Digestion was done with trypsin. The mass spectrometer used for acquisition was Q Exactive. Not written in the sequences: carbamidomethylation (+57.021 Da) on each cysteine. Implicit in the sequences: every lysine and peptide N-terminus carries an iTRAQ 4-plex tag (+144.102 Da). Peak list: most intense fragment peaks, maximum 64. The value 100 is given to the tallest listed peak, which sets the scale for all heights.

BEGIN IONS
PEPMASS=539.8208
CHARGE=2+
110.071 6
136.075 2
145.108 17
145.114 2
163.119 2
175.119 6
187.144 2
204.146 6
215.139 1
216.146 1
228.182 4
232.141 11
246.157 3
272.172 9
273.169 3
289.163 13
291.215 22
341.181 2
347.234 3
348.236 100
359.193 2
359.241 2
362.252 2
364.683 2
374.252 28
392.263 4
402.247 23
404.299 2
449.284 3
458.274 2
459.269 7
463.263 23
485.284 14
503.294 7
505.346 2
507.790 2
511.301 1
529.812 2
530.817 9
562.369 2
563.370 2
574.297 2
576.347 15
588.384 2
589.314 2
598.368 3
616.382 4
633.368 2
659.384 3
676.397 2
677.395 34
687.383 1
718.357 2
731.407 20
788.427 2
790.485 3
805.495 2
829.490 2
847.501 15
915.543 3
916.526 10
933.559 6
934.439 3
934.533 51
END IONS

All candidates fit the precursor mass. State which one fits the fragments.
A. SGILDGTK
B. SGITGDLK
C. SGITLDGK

C.

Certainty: firm
Matched peaks: 145.11: intact tag; 187.14: internal IT-CO; 204.15: a1; 215.14: internal IT; 232.14: b1; 289.16: b2; 291.22: y1; 348.24: y2; 374.25: a3; 402.25: b3; 463.26: y3; 485.28: b4-H2O; 503.29: b4; 530.82: precursor-H2O^2; 576.35: y4; 588.38: a5; 598.37: b5-H2O; 616.38: b5; 659.38: y5-H2O; 677.40: y5; 731.41: b6; 788.43: b7; 790.49: y6; 829.49: y7-H2O; 847.50: y7